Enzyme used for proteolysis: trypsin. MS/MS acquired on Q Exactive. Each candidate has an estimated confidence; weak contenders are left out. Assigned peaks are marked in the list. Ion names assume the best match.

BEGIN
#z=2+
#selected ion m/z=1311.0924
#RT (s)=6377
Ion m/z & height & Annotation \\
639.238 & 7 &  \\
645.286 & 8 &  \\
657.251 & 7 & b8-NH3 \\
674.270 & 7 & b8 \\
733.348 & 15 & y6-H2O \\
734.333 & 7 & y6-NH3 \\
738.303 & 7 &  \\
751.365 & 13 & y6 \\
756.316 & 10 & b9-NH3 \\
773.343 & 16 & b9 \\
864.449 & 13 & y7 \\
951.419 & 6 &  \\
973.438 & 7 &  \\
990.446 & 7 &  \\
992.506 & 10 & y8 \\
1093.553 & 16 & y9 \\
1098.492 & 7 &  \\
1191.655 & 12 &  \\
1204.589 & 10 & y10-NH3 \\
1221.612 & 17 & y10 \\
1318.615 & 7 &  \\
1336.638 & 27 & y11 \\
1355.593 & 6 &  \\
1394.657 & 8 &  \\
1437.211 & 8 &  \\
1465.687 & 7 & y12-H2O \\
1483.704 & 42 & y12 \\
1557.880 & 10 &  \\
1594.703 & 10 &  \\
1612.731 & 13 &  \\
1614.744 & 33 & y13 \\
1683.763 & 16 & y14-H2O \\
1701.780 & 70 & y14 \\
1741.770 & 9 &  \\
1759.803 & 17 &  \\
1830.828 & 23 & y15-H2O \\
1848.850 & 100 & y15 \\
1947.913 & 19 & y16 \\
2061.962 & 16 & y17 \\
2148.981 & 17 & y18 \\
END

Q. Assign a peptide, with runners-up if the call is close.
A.
#1 AGAEGSSNVFSMFDQTQIQEFKEA - very high

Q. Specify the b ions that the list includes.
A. b8 and b9.

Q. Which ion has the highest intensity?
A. The identity of the m/z 1848.850 peak is y15: the last 15 residues (FSMFDQTQIQEFKEA), charge 1+.